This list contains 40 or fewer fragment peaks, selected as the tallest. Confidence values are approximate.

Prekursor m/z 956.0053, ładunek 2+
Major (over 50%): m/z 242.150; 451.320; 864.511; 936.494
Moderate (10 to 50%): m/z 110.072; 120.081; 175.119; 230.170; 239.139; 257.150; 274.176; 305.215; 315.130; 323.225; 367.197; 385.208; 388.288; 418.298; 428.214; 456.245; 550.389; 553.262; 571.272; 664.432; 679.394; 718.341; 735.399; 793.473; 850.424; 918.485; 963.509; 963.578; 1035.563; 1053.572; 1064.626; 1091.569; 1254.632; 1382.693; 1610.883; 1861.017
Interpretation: (ac)-TLQADFETVAENVK(tmtpro) [99%]
Precursor error: +0.1 ppm
Backbone bonds with an ion: 12 of 13
Source protein: Acyl-CoA-binding domain-containing protein 7 (ACBD7, A0A9F2NHK6)
Protein positions: 2-15
Organism: Python bivittatus
Order not shown by the fragments: T1-L2
Peak assignments:
- 451.320: y1
- 864.511: y5
- 242.150: internal LQ
- 385.208: b3
- 239.139: b2-H2O
- 456.245: b4
- 664.432: y3
- 571.272: b5
- 793.473: y4
- 550.389: y2
- 428.214: internal LQAD
- 315.130: internal QAD
- 1064.626: y7
- 305.215: tag ion
- 963.578: y6
- 120.081: F immonium
- 257.150: b2
- 718.341: b6
- 553.262: b5-H2O
- 367.197: b3-H2O

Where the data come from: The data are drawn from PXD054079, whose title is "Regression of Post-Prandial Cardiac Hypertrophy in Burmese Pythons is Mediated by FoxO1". Sample origin: Python bivittatus. Conditions of this sample: material: heart ventricle tissue; mixed: pooled feeding timepoints (TMT multiplex). Cleaved with trypsin. The experiment used Q Exactive HF-X as its mass spectrometer. Fragment m/z values are singly charged equivalents where a charge could be assigned, and as recorded otherwise.